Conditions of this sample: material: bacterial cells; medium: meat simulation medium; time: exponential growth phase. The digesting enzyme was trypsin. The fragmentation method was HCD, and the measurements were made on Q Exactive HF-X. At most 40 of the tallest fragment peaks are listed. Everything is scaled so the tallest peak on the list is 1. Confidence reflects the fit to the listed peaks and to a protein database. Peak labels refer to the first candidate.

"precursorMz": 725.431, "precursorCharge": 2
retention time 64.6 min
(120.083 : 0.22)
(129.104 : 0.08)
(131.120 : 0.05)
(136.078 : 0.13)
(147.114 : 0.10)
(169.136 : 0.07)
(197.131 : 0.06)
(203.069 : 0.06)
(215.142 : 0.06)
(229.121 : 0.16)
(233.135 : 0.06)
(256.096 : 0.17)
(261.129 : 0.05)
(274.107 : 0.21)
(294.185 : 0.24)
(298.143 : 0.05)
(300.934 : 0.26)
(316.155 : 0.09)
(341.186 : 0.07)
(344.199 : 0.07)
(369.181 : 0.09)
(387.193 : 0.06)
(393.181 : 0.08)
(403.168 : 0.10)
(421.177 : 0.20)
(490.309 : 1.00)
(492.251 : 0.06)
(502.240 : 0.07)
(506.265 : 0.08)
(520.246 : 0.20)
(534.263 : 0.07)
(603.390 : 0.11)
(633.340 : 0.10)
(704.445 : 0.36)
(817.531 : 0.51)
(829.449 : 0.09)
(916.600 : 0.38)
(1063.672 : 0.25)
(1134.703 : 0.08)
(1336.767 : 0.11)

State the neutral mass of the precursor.
With 1.00728 as the proton mass, (m/z − 1.00728) × 2 = 1448.847 Da.

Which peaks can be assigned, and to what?
147.114: y1, 294.185: y2, 490.309: y4, 603.390: y5, 704.445: y6, 817.531: y7, 916.600: y8, 1063.672: y9, 1134.703: y10, 1336.767: y12, 229.121: b2, 316.155: b3, 387.193: b4, 534.263: b5, 633.340: b6, 129.104: y1-H2O, 298.143: b3-H2O, 369.181: b4-H2O, 829.449: b8-H2O, 506.265: a5, 169.136: internal-PV-CO, 197.131: internal-PV, 203.069: internal-N(deam)S, 215.142: internal-IT, 256.096: internal-N(deam)SA-H2O, 274.107: internal-N(deam)SA, 344.199: internal-PVF, 421.177: internal-N(deam)SAF, 120.083: imm(F)

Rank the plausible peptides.
IN(deam)SAFVITIPVFK
Confidence: 0.99
Next best: -

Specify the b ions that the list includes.
b2, b3, b4, b5 and b6.

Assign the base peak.
The signal at m/z 490.309 corresponds to y4, namely the last 4 residues (PVFK), charge 1+.